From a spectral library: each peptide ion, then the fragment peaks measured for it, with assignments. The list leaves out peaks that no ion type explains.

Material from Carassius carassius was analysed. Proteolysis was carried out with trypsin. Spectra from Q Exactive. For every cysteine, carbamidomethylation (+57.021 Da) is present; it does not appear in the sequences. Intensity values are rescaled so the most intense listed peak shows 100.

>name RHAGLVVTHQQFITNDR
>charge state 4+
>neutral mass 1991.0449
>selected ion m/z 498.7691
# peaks
productMz:505.236; h:100; label:y4+ / productMz:535.309; h:88; label:b5+ / productMz:1227.664; h:71; label:b11+ / productMz:422.225; h:47; label:b4+ / productMz:175.119; h:47; label:y1+ /
productMz:765.386; h:31; label:y6+ / productMz:1021.510; h:21; label:y8+ / productMz:893.447; h:20; label:y7+ / productMz:618.320; h:19; label:y5+ / productMz:679.847; h:15; label:y11++ /
productMz:507.312; h:15; label:a5+ / productMz:630.309; h:14; label:y10++ / productMz:687.873; h:13; label:b12++ / productMz:634.373; h:13; label:b6+ / productMz:579.783; h:11; label:y9++ /
productMz:338.184; h:10; label:int(VTH) / productMz:404.191; h:10; label:y3+ / productMz:409.238; h:9; label:b8-NH3++ / productMz:239.114; h:9; label:int(TH) / productMz:268.160; h:7; label:b5++ /
productMz:211.117; h:6; label:int(TH-CO) / productMz:211.615; h:5; label:b4++
$$$$
Confidence in the match: 0.99

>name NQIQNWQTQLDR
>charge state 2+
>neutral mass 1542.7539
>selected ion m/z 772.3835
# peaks
productMz:1301.652; h:100; label:y10+ / productMz:1188.574; h:94; label:y9+ / productMz:1060.510; h:65; label:y8+ / productMz:243.108; h:52; label:b2+ / productMz:356.192; h:40; label:b3+ /
productMz:946.470; h:32; label:y7+ / productMz:760.396; h:27; label:y6+ / productMz:632.332; h:17; label:y5+ / productMz:175.119; h:15; label:y1+ / productMz:226.082; h:13; label:b2-NH3+
$$$$
Confidence in the match: 0.99